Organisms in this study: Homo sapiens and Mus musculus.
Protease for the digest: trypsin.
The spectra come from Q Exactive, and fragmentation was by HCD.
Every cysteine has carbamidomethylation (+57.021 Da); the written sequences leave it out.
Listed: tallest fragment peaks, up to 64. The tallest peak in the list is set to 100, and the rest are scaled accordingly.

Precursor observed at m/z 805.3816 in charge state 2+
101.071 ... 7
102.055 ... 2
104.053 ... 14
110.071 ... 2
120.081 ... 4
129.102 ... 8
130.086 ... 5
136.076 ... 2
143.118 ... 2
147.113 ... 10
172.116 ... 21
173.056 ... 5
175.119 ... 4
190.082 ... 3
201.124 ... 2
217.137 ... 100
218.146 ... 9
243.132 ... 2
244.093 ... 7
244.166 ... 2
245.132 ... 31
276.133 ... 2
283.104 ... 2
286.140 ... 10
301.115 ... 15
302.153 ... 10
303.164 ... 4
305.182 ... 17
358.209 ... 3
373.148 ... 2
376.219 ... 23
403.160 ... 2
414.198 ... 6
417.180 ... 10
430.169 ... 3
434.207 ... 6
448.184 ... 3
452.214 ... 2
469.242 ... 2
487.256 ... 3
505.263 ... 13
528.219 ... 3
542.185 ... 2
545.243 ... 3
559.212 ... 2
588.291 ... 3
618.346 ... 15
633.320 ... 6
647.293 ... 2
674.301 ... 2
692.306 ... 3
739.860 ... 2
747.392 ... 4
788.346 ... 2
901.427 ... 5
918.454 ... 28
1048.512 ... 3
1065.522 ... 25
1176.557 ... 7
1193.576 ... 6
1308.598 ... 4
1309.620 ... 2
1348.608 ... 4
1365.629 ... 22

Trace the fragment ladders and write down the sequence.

Precursor m/z 805.3816 at 2+ works out to 1608.749 Da neutral mass.

Take water plus a proton (19.018) as the start and read the y series from the C-terminus:
y1 147.113: +128.095 = K
y3 305.182: +158.069 = possibly A + S, or G + T
y4 376.219: +71.037 = A
y5 505.263: +129.044 = E
y6 618.346: +113.083 = L/I
y7 747.392: +129.046 = E
y9 918.454: +171.062 = possibly G + N
y10 1065.522: +147.068 = F
y11 1193.576: +128.054 = Q
y12 1308.598: +115.022 = D
y13 1365.629: +57.031 = G
Beyond the last y ion, up to the whole peptide (MH+): 244.13 = possibly F + P, or L/I + M

From a start of one proton (1.007), the b ions read from the N-terminal end:
b2 245.132: +244.125 = possibly F + P, or L/I + M
b3 302.153: +57.021 = G
b4 417.180: +115.027 = D
b5 545.243: +128.063 = Q
b6 692.306: +147.063 = F

So far the sequence reads (244.125 Da)GDQF(171.062 Da)ELEA(158.069 Da)K, with masses in place of the unread parts. Leu and Ile weigh the same, so both are written L.

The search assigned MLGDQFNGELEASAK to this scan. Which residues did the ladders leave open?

- ML: calculated 244.125, observed 244.125
- NG: calculated 171.064, observed 171.062
- SA: calculated 158.069, observed 158.069
Peptide mass: 1608.745 Da (calculated).

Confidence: high
What each peak is: [(147.113, "y1+"), (305.182, "y3+"), (376.219, "y4+"), (505.263, "y5+"), (618.346, "y6+"), (747.392, "y7+"), (918.454, "y9+"), (1065.522, "y10+"), (1193.576, "y11+"), (1308.598, "y12+"), (1365.629, "y13+"), (739.860, "y14++"), (245.132, "b2+"), (302.153, "b3+"), (417.180, "b4+"), (545.243, "b5+"), (692.306, "b6+"), (129.102, "y1-H2O+"), (130.086, "y1-NH3+"), (201.124, "y2-NH3+"), (358.209, "y4-H2O+"), (487.256, "y5-H2O+"), (901.427, "y9-NH3+"), (1176.557, "y11-NH3+"), (588.291, "y11-H2O++"), (1348.608, "y13-NH3+"), (674.301, "b6-H2O+"), (788.346, "b7-H2O+"), (217.137, "a2+"), (173.056, "int GD"), (243.132, "int EL"), (244.093, "int DQ"), (276.133, "int QF"), (286.140, "int LGD"), (301.115, "int GDQ"), (414.198, "int LGDQ"), (448.184, "int GDQF"), (101.071, "Imm-Q"), (102.055, "Imm-E"), (104.053, "Imm-M"), (120.081, "Imm-F")]